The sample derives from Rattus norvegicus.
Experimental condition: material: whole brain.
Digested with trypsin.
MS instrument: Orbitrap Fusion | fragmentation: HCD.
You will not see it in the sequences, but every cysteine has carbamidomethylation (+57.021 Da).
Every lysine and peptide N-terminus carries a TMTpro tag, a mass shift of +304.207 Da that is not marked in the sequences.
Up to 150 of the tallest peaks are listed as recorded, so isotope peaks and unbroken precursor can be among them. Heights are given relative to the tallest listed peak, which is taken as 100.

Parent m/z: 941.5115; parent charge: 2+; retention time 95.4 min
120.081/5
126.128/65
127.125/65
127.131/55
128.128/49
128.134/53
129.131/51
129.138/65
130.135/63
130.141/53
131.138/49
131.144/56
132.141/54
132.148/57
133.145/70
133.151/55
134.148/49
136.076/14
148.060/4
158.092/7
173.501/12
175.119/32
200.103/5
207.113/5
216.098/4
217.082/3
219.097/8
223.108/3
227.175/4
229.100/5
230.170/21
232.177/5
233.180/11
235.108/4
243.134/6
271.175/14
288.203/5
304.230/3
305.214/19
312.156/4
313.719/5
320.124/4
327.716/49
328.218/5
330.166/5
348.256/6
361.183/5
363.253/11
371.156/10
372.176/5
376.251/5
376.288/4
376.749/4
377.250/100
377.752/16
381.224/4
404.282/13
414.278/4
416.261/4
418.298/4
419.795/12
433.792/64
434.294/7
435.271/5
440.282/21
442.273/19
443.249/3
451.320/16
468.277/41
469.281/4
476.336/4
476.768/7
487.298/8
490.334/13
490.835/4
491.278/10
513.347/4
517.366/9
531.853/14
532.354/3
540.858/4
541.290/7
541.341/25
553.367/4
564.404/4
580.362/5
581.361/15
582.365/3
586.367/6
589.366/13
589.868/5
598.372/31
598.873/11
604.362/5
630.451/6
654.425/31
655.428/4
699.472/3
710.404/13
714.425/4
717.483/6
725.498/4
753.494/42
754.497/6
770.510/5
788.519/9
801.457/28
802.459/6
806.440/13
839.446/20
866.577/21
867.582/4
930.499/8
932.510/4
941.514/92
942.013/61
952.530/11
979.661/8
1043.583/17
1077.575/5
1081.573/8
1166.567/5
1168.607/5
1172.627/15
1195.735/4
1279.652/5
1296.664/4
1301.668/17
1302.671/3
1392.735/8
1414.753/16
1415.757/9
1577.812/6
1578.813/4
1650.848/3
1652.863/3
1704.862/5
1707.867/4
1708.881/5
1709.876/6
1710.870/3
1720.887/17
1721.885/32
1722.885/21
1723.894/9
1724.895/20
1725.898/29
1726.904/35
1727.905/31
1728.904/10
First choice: YIEELESQVAQLR
How sure: 0.99
PTMs: only the fixed ones
Calculated mass: 1881.0168 Da
Mass error: -4.5 ppm
Explained intensity: 58%
From protein: Similar to chromosome 13 open reading frame 7 (Predicted) (Obi1, A6HUB2)
Protein positions: 246-258
Order not shown by the fragments: none
Ions assigned:
175.119	y1
288.203	y2
416.261	y3
487.298	y4
586.367	y5
714.425	y6
801.457	y7
930.499	y8
1043.583	y9
1172.627	y10
1301.668	y11
1414.753	y12
468.277	b1
581.361	b2
710.404	b3
839.446	b4
952.530	b5
1081.573	b6
1168.607	b7
1296.664	b8
158.092	y1-NH3
271.175	y2-NH3
1577.812	b11-NH3
440.282	a1
553.367	a2
932.510	prec-H2O^2
941.514	prec^2
312.156	int. LES-H2O
330.166	int. LES
372.176	int. IEE
136.076	imm Y
305.214	whole tag
126.128	reporter
127.125	reporter
127.131	reporter
128.128	reporter
128.134	reporter
129.131	reporter
129.138	reporter
130.135	reporter
130.141	reporter
131.138	reporter
131.144	reporter
132.141	reporter
132.148	reporter
133.145	reporter
133.151	reporter
134.148	reporter
469.281	b1+i
582.365	b2+i
802.459	y7+i
942.013	prec^2+i
1302.671	y11+i
1415.757	y12+i
1578.813	b11-NH3+i
Likely co-fragmented peptide: ADIIASSDIEEFLR (2+), giving y3 435.271, b2 491.278, b3 604.362, y6 806.440, b8 1077.575, y10 1166.567, y11 1279.652, y12 1392.735